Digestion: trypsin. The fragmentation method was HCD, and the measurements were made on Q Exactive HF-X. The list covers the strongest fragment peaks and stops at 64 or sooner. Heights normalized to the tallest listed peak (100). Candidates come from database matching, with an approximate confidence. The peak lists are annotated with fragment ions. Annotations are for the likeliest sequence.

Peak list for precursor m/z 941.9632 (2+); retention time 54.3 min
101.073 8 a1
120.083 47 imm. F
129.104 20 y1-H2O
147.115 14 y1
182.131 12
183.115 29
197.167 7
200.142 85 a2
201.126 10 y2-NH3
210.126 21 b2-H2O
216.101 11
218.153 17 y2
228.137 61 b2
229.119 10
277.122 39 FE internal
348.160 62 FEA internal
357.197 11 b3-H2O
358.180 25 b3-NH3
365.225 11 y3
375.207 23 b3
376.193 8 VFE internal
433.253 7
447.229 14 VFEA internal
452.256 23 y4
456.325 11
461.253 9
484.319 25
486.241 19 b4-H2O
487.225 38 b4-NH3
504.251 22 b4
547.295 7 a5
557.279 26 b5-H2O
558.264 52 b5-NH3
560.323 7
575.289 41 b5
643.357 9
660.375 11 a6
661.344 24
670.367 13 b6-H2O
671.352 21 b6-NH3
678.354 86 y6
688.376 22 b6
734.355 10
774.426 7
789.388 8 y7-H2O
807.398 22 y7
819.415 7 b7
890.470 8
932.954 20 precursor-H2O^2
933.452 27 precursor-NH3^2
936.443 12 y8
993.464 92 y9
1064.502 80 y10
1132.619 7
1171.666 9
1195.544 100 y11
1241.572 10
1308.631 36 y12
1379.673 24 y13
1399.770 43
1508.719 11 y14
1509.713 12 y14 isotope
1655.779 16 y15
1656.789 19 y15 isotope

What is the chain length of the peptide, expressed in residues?
17 residues long.

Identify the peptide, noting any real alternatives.
QVFEAIMAGEEPESFAK
Confidence: 99%
Also possible: -